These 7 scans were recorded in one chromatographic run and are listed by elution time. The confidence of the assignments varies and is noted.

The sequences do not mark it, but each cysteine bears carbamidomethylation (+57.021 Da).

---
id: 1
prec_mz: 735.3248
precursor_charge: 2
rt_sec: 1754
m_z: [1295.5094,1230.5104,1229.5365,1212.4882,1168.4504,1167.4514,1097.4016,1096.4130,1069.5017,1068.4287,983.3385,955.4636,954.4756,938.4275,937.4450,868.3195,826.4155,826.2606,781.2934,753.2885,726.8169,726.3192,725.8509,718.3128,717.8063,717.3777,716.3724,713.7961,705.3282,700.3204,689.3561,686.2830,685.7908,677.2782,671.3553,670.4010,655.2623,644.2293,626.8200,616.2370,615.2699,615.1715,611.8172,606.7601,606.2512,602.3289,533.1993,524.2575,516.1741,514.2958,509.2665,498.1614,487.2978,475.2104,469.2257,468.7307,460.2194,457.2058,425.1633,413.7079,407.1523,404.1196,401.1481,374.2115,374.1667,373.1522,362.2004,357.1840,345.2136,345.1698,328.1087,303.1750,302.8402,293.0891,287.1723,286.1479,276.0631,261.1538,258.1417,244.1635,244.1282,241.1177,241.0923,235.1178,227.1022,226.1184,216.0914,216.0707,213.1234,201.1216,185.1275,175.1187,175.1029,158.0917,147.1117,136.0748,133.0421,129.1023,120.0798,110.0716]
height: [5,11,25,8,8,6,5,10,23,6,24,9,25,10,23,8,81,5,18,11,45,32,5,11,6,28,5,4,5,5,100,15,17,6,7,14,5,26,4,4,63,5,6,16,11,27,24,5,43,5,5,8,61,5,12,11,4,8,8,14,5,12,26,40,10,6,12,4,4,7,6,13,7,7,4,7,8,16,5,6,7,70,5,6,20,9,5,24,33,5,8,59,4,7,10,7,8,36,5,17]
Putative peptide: (+26.02)-VDCDQHSDIAQR, medium, 80%
Measured neutral mass: 1468.635 Da
Ions assigned:
m/z 110.0716: immonium H
m/z 133.0421: immonium C(cam)
m/z 158.0917: y1-NH3
m/z 175.1187: y1
m/z 185.1275: internal IA
m/z 213.1234: a2
m/z 241.1177: b2
m/z 276.0631: internal DC
m/z 286.1479: y2-NH3
m/z 303.1750: y2
m/z 357.1840: y3-NH3
m/z 373.1522: a3
m/z 374.2115: y3
m/z 401.1481: b3
m/z 404.1196: internal CDQ
m/z 413.7079: y7++
m/z 468.7307: y8-H2O++
m/z 469.2257: y8-NH3++
m/z 487.2978: y4
m/z 498.1614: b4-H2O
m/z 516.1741: b4
m/z 602.3289: y5
m/z 606.7601: y10-NH3++
m/z 615.2699: y10++
m/z 616.2370: a5
m/z 644.2293: b5
m/z 671.3553: y6-H2O
m/z 689.3561: y6
m/z 726.3192: precursor-H2O++
m/z 726.8169: precursor-NH3++
m/z 781.2934: b6
m/z 826.4155: y7
m/z 868.3195: b7
m/z 937.4450: y8-NH3
m/z 954.4756: y8
m/z 983.3385: b8
m/z 1069.5017: y9
m/z 1167.4514: b10
m/z 1168.4504: b10 iso1
m/z 1212.4882: y10-NH3
m/z 1229.5365: y10
m/z 1295.5094: b11

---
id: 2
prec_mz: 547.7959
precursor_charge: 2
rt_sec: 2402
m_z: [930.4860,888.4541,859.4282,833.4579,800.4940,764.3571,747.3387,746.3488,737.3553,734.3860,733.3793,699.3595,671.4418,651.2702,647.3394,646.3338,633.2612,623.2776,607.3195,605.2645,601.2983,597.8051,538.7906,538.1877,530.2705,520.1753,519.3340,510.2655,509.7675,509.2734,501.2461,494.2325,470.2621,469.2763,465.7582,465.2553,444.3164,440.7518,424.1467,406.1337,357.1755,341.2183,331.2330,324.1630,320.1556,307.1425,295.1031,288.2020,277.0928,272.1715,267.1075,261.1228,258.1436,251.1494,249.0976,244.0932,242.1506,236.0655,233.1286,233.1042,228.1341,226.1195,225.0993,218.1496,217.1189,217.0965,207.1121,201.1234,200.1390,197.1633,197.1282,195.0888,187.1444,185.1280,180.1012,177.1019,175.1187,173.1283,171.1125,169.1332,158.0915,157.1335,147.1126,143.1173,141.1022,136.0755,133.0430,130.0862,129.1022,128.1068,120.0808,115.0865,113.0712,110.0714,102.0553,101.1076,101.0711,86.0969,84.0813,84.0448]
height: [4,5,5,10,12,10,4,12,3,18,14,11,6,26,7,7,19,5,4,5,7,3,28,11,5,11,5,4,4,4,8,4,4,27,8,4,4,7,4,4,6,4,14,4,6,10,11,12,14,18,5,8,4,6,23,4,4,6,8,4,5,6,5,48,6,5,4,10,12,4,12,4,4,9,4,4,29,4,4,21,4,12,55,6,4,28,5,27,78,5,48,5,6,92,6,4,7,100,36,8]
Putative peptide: (+42.01)-DHENIIIAK, fairly high, 90%
Species: Mus musculus
Measured neutral mass: 1093.577 Da
Ions assigned:
m/z 84.0448: immonium E-H2O
m/z 84.0813: immonium K-NH3
m/z 86.0969: immonium L/I
m/z 101.1076: immonium K
m/z 102.0553: immonium E
m/z 110.0714: immonium H
m/z 129.1022: y1-H2O
m/z 130.0862: y1-NH3
m/z 147.1126: y1
m/z 157.1335: internal IA-CO
m/z 185.1280: internal IA
m/z 200.1390: y2-H2O
m/z 201.1234: y2-NH3
m/z 218.1496: y2
m/z 228.1341: internal NI
m/z 244.0932: internal EN
m/z 267.1075: a2
m/z 277.0928: b2-H2O
m/z 295.1031: b2
m/z 331.2330: y3
m/z 341.2183: internal NII
m/z 357.1755: internal ENI
m/z 406.1337: b3-H2O
m/z 424.1467: b3
m/z 444.3164: y4
m/z 469.2763: y8++
m/z 470.2621: internal ENII
m/z 494.2325: internal HENI
m/z 520.1753: b4-H2O
m/z 538.1877: b4
m/z 538.7906: precursor-H2O++
m/z 623.2776: a5
m/z 633.2612: b5-H2O
m/z 651.2702: b5
m/z 671.4418: y6
m/z 746.3488: b6-H2O
m/z 764.3571: b6
m/z 800.4940: y7
m/z 859.4282: b7-H2O

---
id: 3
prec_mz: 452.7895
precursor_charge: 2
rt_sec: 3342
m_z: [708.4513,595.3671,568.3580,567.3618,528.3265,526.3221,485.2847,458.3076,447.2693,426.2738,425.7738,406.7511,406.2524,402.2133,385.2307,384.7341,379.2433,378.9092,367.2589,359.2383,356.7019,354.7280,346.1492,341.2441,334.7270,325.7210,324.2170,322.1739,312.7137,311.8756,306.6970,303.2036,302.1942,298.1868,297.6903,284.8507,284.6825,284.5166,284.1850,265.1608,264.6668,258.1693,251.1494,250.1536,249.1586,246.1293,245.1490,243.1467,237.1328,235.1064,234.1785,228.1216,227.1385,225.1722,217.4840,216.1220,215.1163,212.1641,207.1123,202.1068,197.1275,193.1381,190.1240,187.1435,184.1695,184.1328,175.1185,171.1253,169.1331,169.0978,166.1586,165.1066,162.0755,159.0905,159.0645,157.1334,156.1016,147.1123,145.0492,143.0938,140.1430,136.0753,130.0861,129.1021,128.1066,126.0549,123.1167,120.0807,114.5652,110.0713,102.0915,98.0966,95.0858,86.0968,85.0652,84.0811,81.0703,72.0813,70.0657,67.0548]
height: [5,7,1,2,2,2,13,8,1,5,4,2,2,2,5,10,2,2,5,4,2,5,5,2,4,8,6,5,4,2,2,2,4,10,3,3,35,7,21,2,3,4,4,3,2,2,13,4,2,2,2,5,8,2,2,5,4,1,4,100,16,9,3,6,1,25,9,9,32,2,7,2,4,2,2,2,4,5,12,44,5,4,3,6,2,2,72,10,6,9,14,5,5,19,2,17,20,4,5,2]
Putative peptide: (+26.02)-AVLHVALR, low, 40%
Measured neutral mass: 903.564 Da
Ions assigned:
m/z 70.0657: a1
m/z 72.0813: immonium V
m/z 86.0968: immonium L/I
m/z 110.0713: immonium H
m/z 169.1331: a2
m/z 175.1185: y1
m/z 197.1275: b2
m/z 264.6668: b5-H2O++
m/z 298.1868: y5++
m/z 354.7280: y6++
m/z 359.2383: y3
m/z 447.2693: b4
m/z 458.3076: y4
m/z 528.3265: b5-H2O
m/z 595.3671: y5
m/z 708.4513: y6

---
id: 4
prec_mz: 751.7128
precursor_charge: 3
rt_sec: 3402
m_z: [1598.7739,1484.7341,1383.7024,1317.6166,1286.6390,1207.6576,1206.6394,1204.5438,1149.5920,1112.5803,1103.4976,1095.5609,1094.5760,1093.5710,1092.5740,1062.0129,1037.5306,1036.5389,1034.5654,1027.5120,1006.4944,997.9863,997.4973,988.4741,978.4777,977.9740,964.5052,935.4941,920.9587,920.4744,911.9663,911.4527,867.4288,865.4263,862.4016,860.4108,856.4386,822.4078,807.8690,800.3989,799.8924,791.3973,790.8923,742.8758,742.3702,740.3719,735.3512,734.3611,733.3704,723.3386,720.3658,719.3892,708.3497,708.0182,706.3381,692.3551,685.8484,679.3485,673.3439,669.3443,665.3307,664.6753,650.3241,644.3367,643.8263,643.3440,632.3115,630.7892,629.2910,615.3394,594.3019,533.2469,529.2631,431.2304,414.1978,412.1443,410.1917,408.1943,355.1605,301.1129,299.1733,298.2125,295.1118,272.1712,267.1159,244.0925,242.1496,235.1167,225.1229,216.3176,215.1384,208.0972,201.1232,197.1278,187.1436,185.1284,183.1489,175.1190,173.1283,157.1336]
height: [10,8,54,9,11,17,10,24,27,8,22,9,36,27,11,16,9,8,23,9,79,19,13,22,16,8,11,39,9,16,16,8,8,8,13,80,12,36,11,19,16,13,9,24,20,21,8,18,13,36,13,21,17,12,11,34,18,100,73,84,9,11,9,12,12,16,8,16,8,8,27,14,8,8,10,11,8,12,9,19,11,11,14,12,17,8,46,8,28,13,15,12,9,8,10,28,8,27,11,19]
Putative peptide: LQGDQINTPHDVLVEYQQR, high, 99%
Species: Mus musculus
Measured neutral mass: 2252.117 Da
Ions assigned:
m/z 175.1190: y1
m/z 225.1229: b2-NH3
m/z 242.1496: b2
m/z 299.1733: b3
m/z 301.1129: internal QGD
m/z 414.1978: b4
m/z 431.2304: y3
m/z 594.3019: y4
m/z 643.8263: y10++
m/z 692.3551: y11++
m/z 723.3386: y5
m/z 734.3611: y12-NH3++
m/z 742.8758: y12++
m/z 790.8923: y13-H2O++
m/z 791.3973: y13-NH3++
m/z 799.8924: y13++
m/z 800.3989: y13++ iso1
m/z 822.4078: y6
m/z 856.4386: y14++
m/z 911.4527: y15-H2O++
m/z 911.9663: b16++
m/z 920.4744: y15++
m/z 935.4941: y7
m/z 977.9740: y16++
m/z 978.4777: y16++ iso1
m/z 997.4973: y17-H2O++
m/z 997.9863: y17-NH3++
m/z 1006.4944: y17++
m/z 1034.5654: y8
m/z 1062.0129: y18-NH3++
m/z 1149.5920: y9
m/z 1286.6390: y10
m/z 1383.7024: y11
m/z 1484.7341: y12
m/z 1598.7739: y13

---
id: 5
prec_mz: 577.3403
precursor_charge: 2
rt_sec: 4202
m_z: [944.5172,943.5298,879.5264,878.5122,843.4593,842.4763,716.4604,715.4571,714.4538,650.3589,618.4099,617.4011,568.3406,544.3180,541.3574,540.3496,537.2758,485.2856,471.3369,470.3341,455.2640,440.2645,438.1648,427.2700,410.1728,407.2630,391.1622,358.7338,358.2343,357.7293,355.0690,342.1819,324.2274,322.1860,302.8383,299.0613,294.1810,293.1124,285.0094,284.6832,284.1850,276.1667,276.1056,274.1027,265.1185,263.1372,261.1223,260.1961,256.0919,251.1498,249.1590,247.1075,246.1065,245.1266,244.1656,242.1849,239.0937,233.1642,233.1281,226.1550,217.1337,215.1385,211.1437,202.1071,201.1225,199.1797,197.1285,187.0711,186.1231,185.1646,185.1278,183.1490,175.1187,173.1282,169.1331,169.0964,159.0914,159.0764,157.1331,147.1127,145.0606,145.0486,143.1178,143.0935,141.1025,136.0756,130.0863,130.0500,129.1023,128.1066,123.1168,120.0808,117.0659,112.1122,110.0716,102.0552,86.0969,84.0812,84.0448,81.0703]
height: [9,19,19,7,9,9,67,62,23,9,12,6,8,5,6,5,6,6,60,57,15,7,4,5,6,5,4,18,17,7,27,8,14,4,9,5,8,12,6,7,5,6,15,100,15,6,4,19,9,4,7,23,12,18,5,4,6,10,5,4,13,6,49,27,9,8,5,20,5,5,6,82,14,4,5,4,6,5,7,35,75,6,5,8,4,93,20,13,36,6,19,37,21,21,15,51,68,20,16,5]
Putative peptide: (+26.02)-ALTGGIAHLFK, low, 55%
Measured neutral mass: 1152.666 Da
Ions assigned:
m/z 84.0812: immonium K-NH3
m/z 86.0969: immonium L/I
m/z 110.0716: immonium H
m/z 120.0808: immonium F
m/z 129.1023: y1-H2O
m/z 130.0863: y1-NH3
m/z 147.1127: y1
m/z 183.1490: a2
m/z 211.1437: b2
m/z 276.1667: y2-H2O
m/z 294.1810: y2
m/z 322.1860: internal IAH
m/z 407.2630: y3
m/z 544.3180: y4
m/z 568.3406: precursor-H2O++
m/z 842.4763: y8
m/z 943.5298: y9

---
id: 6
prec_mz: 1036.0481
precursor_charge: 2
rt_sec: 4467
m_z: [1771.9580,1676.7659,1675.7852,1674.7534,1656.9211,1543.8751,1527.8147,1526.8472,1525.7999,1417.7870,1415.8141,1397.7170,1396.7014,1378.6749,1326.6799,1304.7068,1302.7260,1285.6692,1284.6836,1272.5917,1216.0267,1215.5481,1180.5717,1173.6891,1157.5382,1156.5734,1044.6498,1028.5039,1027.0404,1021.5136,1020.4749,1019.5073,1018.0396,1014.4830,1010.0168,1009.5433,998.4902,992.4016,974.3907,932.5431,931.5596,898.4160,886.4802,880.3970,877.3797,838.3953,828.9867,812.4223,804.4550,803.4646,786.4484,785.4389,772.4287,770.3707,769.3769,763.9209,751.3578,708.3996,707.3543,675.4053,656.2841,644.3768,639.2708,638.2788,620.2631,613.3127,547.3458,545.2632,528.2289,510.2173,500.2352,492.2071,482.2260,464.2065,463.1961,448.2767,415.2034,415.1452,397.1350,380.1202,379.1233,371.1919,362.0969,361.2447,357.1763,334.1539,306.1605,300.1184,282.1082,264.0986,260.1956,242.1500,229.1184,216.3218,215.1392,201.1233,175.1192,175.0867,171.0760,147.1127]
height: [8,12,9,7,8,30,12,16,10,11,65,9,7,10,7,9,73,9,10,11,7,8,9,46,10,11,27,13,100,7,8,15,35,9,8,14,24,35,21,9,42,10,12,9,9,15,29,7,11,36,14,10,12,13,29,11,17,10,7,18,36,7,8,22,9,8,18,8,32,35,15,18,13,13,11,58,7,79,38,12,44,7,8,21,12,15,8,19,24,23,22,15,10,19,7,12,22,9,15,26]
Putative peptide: (+42.01)-EQDLQLEELKQQVSTLK, medium, 70%
Measured neutral mass: 2070.082 Da
Ions assigned:
m/z 147.1127: y1
m/z 201.1233: internal DL-CO
m/z 215.1392: internal TL
m/z 229.1184: internal DL
m/z 242.1500: internal LQ
m/z 260.1956: y2
m/z 282.1082: b2-H2O
m/z 300.1184: b2
m/z 357.1763: internal QDL
m/z 361.2447: y3
m/z 371.1919: internal QLE
m/z 397.1350: b3-H2O
m/z 415.1452: b3
m/z 448.2767: y4
m/z 500.2352: a4
m/z 510.2173: b4-H2O
m/z 528.2289: b4
m/z 547.3458: y5
m/z 638.2788: b5-H2O
m/z 639.2708: b5-NH3
m/z 656.2841: b5
m/z 675.4053: y6
m/z 708.3996: y12++
m/z 751.3578: b6-H2O
m/z 763.9209: y13-NH3++
m/z 769.3769: b6
m/z 772.4287: y13++
m/z 785.4389: y7-H2O
m/z 786.4484: y7-NH3
m/z 803.4646: y7
m/z 812.4223: b13++
m/z 828.9867: y14++
m/z 880.3970: b7-H2O
m/z 886.4802: y15++
m/z 898.4160: b7
m/z 931.5596: y8
m/z 1027.0404: precursor-H2O++
m/z 1044.6498: y9
m/z 1173.6891: y10
m/z 1302.7260: y11
m/z 1378.6749: b11-H2O
m/z 1396.7014: b11
m/z 1415.8141: y12
m/z 1526.8472: y13-NH3
m/z 1543.8751: y13
m/z 1656.9211: y14
m/z 1771.9580: y15

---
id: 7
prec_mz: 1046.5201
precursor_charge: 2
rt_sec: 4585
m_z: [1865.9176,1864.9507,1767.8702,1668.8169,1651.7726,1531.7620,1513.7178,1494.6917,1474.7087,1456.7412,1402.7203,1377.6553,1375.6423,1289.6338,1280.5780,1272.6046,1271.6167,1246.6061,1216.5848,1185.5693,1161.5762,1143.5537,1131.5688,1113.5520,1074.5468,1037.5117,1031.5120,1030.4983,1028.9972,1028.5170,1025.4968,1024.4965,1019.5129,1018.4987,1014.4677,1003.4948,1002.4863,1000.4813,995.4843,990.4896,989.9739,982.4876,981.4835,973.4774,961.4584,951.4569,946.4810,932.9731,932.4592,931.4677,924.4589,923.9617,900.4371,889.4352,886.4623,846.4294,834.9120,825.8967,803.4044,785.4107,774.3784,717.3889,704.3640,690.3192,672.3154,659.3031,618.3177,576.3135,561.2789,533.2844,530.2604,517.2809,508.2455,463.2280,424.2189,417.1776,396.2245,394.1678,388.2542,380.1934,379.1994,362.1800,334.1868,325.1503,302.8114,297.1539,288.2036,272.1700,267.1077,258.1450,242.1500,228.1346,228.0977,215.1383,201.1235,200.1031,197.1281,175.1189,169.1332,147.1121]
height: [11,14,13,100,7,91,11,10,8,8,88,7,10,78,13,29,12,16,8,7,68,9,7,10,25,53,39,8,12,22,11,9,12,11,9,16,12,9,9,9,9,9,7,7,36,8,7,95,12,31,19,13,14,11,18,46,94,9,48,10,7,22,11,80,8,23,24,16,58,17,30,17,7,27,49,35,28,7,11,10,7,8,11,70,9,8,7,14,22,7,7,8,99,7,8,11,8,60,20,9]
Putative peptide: (+26.02)-SNPVHEIQSLDEVTNLDR, fairly high, 90%
Species: Mus musculus
Measured neutral mass: 2091.026 Da
Ions assigned:
m/z 169.1332: internal PV-CO
m/z 175.1189: y1
m/z 197.1281: internal PV
m/z 200.1031: a2
m/z 201.1235: internal SL
m/z 228.0977: b2
m/z 228.1346: internal NL
m/z 242.1500: internal IQ
m/z 267.1077: internal HE
m/z 297.1539: a3
m/z 325.1503: b3
m/z 334.1868: internal PVH
m/z 362.1800: internal HEI-H2O
m/z 380.1934: internal HEI
m/z 396.2245: a4
m/z 424.2189: b4
m/z 463.2280: internal PVHE
m/z 533.2844: a5
m/z 561.2789: b5
m/z 576.3135: internal PVHEI
m/z 618.3177: y5
m/z 672.3154: b6-H2O
m/z 690.3192: b6
m/z 717.3889: y6
m/z 803.4044: b7
m/z 834.9120: y14++
m/z 846.4294: y7
m/z 923.9617: y16-H2O++
m/z 924.4589: y16-NH3++
m/z 931.4677: b8
m/z 932.9731: y16++
m/z 961.4584: y8
m/z 981.4835: y17-NH3++
m/z 1000.4813: b9-H2O
m/z 1018.4987: b9
m/z 1037.5117: precursor-H2O++
m/z 1074.5468: y9
m/z 1131.5688: b10
m/z 1143.5537: y10-H2O
m/z 1161.5762: y10
m/z 1246.6061: b11
m/z 1271.6167: y11-H2O
m/z 1272.6046: y11-NH3
m/z 1289.6338: y11
m/z 1375.6423: b12
m/z 1402.7203: y12
m/z 1474.7087: b13
m/z 1531.7620: y13
m/z 1668.8169: y14
m/z 1767.8702: y15
m/z 1864.9507: y16

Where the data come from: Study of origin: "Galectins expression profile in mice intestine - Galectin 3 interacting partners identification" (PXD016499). Derived from Mus musculus. Sample conditions: strain: C57BL/6; material: jejunum enterocytes. The peptides come from proteins digested with trypsin. How were the ions fragmented? By HCD.